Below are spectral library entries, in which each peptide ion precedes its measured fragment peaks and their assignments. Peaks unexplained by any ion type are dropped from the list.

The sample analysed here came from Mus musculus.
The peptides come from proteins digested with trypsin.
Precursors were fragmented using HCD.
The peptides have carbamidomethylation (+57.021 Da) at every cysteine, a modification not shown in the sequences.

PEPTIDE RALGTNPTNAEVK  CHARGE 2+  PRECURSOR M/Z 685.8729
102.06; 240 = E immonium
129.10; 571 = y1-H2O
130.09; 451 = y1-NH3
147.11; 791 = y1
246.18; 750 = y2
357.21; 173 = y3-H2O
370.17; 173 = GTNP internal
397.22; 290 = b8-H2O++
454.24; 185 = b9-H2O++
498.76; 629 = b10++
613.34; 652 = b6
676.86; 137 = precursor-H2O++
677.36; 315 = precursor-NH3++
811.44; 142 = b8
925.49; 249 = b9
968.53; 141 = a10
996.52; 236 = b10
1125.56; 1000 = b11
1196.64; 134 = a12
1224.64; 220 = b12
Certainty: 0.99

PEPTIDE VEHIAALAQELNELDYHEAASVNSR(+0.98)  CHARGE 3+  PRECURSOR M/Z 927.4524
101.07; 166 = Q immonium
110.07; 552 = H immonium
136.08; 316 = Y immonium
159.08; 478 = y1-NH3
176.10; 390 = y1
200.10; 185 = AQ internal
201.12; 173 = a2
202.08; 274 = NS internal
223.16; 146 = HI-CO internal
228.13; 144 = LN internal
246.11; 974 = y2-NH3
251.15; 146 = HI internal
263.14; 436 = y2
360.15; 330 = y3-NH3
366.18; 1000 = b3
377.18; 248 = y3
451.27; 160 = a4
479.26; 378 = b4
550.30; 369 = b5
621.34; 636 = b6
734.42; 621 = b7
805.46; 422 = b8
933.51; 140 = b9
1062.56; 236 = b10
1074.03; 147 = b19++
1109.54; 165 = b20++
1144.05; 143 = b21-H2O++
Certainty: 0.90